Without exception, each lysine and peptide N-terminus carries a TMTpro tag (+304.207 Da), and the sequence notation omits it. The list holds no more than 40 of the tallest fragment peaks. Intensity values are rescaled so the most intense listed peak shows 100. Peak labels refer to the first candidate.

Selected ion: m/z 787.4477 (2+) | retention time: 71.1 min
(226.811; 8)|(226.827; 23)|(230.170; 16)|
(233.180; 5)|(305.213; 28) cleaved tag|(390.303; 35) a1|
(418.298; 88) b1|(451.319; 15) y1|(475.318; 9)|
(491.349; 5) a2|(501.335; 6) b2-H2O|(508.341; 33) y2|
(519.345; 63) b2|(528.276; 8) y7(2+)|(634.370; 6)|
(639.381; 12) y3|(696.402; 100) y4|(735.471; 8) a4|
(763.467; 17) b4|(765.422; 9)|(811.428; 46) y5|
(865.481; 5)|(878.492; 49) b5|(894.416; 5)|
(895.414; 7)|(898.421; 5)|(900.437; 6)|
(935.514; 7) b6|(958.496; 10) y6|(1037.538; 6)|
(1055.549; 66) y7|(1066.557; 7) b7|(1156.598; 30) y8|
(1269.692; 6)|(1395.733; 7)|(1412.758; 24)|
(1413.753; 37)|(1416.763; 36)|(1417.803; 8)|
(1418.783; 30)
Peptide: ITPFN[Deamidated]GMGK
Certainty: confident, 99%
PTMs: deamidation on N5 | Calculated monoisotopic mass: 1572.8831 Da | Bonds covered: 8 of 8 | Taxon: Bdellovibrio bacteriovorus | Order not fixed by the main ion series: none

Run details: Peptides were generated by digestion with trypsin. Measured on Orbitrap Fusion Lumos.